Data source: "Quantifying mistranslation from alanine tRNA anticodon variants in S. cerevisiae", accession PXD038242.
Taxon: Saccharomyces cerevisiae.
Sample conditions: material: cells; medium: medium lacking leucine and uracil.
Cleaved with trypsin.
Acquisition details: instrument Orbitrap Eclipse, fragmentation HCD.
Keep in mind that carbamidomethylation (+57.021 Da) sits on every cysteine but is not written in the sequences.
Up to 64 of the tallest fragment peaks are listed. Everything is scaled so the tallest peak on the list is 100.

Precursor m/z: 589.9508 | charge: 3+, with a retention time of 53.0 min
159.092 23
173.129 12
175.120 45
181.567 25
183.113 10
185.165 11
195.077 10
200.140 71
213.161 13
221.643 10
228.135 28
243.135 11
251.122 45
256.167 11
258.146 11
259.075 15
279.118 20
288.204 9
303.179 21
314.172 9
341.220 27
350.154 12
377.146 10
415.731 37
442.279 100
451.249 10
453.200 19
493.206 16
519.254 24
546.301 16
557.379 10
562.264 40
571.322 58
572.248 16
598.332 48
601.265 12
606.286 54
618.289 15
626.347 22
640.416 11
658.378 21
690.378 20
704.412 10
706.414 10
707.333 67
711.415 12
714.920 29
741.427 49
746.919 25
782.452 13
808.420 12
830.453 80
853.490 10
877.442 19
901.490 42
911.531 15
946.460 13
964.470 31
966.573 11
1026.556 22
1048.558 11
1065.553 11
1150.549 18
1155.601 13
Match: AAFDNVWSK[Acetyl]TSSEQR
Match confidence: 99%
Modified residues: acetylation on K9 | Chemical formula: C76H114N22O27 | Monoisotopic mass: 1766.8224 Da | Precursor mass error: +4.6 ppm | Share of listed intensity explained: 26% | Observed mass: 1766.831 Da
Annotated peaks: 175.12: y1, 303.18: y2, 519.25: y4, 606.29: y5, 707.33: y6, 877.44: y7, 964.47: y8, 1150.55: y9, 618.29: b6, 251.12: y4-H2O++, 946.46: y8-H2O, 601.27: b6-NH3, 377.15: int(FDN), 159.09: imm W